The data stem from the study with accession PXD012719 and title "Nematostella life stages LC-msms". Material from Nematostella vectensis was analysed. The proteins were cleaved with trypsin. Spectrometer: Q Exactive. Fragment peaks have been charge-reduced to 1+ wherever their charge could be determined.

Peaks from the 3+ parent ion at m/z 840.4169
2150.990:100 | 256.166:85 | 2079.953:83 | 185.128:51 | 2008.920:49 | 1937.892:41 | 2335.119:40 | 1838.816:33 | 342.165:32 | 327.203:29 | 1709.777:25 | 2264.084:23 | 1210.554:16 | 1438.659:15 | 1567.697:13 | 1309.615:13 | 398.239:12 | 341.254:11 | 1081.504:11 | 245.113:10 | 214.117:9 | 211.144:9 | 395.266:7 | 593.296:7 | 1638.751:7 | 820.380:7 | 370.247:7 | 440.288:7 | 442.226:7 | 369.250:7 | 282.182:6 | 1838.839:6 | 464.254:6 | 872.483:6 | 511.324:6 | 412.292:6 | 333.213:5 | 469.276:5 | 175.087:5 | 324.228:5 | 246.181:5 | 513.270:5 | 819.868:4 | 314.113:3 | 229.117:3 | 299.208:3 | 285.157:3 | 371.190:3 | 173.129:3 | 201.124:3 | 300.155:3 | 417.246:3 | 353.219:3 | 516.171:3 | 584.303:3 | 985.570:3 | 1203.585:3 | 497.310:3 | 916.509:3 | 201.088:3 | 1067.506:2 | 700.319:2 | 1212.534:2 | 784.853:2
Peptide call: IAALQHM[Oxidation]FEQMSNTEGDLRRR [favoured, 80%]; else IAALQHMFEQM[Oxidation]SNTEGDLRRR [outside chance, 10%]
The fragments leave the site open.
Measured neutral mass: 2518.229 Da
Fragment assignments, taking the likeliest candidate: y17 2150.99; y18 +L 2264.08; y19 +A 2335.12; y20²⁺ +A 1203.59; b2 +IA 185.13; b3 +A 256.17; b4 +L 369.25; b5 +Q 497.31; b10²⁺ 593.30; a4 341.25